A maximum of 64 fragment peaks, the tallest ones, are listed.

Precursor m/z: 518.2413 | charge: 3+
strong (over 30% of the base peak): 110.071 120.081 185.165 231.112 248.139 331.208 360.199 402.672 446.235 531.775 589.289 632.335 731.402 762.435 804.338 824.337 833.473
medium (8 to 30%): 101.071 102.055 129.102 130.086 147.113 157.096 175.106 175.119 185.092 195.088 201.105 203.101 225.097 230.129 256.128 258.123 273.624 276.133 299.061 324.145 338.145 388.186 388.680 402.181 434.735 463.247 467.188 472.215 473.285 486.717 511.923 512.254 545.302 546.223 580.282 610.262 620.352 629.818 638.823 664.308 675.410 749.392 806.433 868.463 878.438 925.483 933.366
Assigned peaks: 175.119 (y1), 360.199 (y3), 473.285 (y4), 620.352 (y5), 749.392 (y6), 878.438 (y7), 195.088 (b2), 273.624 (b5 2+), 338.145 (b6 2+), 402.672 (b7 2+), 933.366 (b8), 467.188 (b8 2+), 101.071 (immonium Q), 102.055 (immonium E), 110.071 (immonium H), 120.081 (immonium F)
Best match: HGVHDEEEFLGQR
How sure: 99%
Chemical formula: C66H97N21O23
Calculated mass: 1551.7066 Da
Error: -2.9 ppm
Share of listed intensity explained: 26%
Backbone bonds with an ion: 8 of 12
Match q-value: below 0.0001
Measured neutral mass: 1551.702 Da
Stretches of unproven order: H1-G2, V3-D5, G11-Q12

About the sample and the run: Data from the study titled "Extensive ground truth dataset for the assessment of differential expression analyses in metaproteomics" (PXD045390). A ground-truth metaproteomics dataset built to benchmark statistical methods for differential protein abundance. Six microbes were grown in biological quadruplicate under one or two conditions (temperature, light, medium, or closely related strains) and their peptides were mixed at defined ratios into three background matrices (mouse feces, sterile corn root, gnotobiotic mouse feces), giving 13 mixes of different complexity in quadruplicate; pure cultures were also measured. The protein sample was treated with trypsin for digestion. Instrument and fragmentation method: Orbitrap Exploris 480, HCD.